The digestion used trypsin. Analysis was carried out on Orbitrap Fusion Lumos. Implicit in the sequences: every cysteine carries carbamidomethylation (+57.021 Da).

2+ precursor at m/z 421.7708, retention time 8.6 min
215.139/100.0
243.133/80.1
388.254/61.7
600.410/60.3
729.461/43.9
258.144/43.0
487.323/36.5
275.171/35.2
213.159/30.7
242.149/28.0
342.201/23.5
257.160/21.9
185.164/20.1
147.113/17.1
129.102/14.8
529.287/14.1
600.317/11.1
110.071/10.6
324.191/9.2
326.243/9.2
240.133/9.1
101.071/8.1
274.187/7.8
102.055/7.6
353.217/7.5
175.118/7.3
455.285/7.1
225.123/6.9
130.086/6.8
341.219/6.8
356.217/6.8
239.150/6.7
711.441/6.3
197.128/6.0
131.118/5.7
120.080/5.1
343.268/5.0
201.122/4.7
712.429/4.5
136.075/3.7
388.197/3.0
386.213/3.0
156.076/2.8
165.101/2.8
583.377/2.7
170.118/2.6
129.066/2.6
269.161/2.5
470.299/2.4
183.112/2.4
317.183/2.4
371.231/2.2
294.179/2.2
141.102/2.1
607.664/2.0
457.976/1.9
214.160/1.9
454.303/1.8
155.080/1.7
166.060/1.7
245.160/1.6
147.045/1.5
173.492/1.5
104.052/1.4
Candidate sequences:
  LEIVLQK (0.55)
  IEIVLQK (0.35)
  IELVIQK (0.05)
Neutral mass: 841.527 Da
Fragment matches (first sequence): imm(Q) = 101.071, imm(E) = 102.055, y1-H2O = 129.102, y1-NH3 = 130.086, y1 = 147.113, internal IV-CO = 185.164, internal IV = 213.159, a2 = 215.139, b2-H2O = 225.123, internal LQ = 242.149, b2 = 243.133, y2-H2O = 257.160, y2-NH3 = 258.144, y2 = 275.171, internal EIV-H2O = 324.191, internal IVL = 326.243, internal VLQ = 341.219, internal EIV = 342.201, b3 = 356.217, y3-NH3 = 371.231, y3 = 388.254, internal IVLQ = 454.303, b4 = 455.285, y4-NH3 = 470.299, y4 = 487.323, y5-NH3 = 583.377, y5 = 600.410, y6-H2O = 711.441, y6-NH3 = 712.429